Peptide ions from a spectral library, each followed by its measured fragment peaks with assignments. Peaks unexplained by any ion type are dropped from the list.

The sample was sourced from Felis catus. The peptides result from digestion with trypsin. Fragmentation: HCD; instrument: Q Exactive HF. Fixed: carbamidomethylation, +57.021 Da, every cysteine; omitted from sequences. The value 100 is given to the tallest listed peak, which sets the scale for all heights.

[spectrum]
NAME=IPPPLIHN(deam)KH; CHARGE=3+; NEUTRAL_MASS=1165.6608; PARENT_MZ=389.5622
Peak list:
84.08(19) = K-NH3 immonium
86.10(80) = L/I immonium
110.07(56) = H immonium
156.08(100) = y1
167.12(5) = PP-CO internal
183.15(27) = a2
195.11(7) = PP internal
211.14(21) = b2
251.15(5) = IH internal
253.09(9) = HN(deam) internal
284.17(8) = y2
308.20(7) = b3
381.19(10) = y3-H2O
399.20(4) = y3
405.25(4) = b4
430.24(14) = y7++
461.29(5) = PLIH internal
478.77(12) = y8++
536.26(6) = y4
576.32(6) = PLIHN(deam) internal
649.34(6) = y5
673.37(9) = PPLIHN(deam) internal
704.41(7) = PLIHN(deam)K internal
859.48(6) = y7
Confidence in the match: 98%